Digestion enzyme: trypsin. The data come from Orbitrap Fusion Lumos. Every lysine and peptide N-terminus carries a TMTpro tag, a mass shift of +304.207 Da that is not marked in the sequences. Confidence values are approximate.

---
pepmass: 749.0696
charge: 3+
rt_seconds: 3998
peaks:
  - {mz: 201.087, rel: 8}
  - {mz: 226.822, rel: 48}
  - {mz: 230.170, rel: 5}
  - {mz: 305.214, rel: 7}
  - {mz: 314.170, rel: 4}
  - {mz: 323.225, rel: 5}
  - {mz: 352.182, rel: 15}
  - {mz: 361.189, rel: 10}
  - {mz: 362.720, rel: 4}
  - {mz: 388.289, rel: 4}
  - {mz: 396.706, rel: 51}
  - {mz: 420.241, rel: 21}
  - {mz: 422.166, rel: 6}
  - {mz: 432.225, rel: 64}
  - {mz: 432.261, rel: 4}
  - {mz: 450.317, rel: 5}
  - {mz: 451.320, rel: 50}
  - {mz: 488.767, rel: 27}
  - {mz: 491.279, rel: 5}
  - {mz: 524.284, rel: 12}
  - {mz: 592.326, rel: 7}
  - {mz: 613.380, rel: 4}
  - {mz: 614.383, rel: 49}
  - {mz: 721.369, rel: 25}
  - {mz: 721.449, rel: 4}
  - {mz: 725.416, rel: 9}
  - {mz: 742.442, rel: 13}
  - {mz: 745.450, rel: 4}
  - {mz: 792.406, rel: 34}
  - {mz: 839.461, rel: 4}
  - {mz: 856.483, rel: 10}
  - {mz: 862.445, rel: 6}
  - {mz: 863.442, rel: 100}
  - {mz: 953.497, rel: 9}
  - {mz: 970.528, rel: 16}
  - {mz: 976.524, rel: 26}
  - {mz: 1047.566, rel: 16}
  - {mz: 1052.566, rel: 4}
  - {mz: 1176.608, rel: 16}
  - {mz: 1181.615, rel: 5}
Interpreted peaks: y1+ = 451.32; y2+ = 614.38; y3+ = 742.44; y4+ = 856.48; y5+ = 970.53; b1+ = 420.24; b2+ = 491.28; b3+ = 592.33; b4+ = 721.37; b5+ = 792.41; b6+ = 863.44; b7+ = 976.52; b8+ = 1047.57; b9+ = 1176.61; y3-NH3+ = 725.42; y4-NH3+ = 839.46; y5-NH3+ = 953.50; y6-NH3+ = 1052.57; y7-NH3+ = 1181.62; int(EA) = 201.09; int(LAE) = 314.17; intact tag = 305.21
Candidates, best first:
1) N(+0.98)ATEAALAEVNNQYK: 0.99
Modified residues: deamidation on N1; Observed mass: 2244.187 Da; Residues whose order the peaks leave open: none